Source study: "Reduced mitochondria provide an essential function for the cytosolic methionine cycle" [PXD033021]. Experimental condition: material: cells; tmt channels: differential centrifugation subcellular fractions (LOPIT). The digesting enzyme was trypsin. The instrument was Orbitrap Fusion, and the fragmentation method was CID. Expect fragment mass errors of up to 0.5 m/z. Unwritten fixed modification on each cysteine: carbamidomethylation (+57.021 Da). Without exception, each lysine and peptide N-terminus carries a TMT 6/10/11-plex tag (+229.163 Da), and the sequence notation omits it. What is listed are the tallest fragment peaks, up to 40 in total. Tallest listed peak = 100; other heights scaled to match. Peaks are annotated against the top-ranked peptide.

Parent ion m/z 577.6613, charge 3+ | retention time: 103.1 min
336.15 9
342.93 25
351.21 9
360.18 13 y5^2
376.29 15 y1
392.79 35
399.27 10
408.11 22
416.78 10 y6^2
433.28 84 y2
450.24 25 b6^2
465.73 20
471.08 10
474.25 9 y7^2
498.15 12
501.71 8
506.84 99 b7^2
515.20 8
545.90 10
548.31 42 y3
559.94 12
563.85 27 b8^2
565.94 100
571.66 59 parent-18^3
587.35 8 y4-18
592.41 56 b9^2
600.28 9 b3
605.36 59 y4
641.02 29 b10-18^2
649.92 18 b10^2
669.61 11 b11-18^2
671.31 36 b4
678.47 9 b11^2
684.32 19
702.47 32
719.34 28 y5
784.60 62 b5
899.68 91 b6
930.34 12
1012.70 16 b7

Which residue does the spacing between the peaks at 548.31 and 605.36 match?
Subtraction gives 57.05, which matches the residue mass of glycine (G) (57.02).

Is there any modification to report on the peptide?
No, there is none to report.

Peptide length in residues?
The peptide is 12 residues long.

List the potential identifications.
* LQEAIDLNGDGK (confident, 99%)

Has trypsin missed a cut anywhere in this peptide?
Missed cleavages: none.

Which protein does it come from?
EF-hand domain-containing protein (PAPYR_11849, A0ABQ8U2Y1), residues 263 to 274.

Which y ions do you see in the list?
y1, y2, y3, y4, y5, y6 and y7.

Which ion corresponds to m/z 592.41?
Peak at m/z 592.41, assigned b9^2: the first 9 residues (LQEAIDLNG), charge 2+.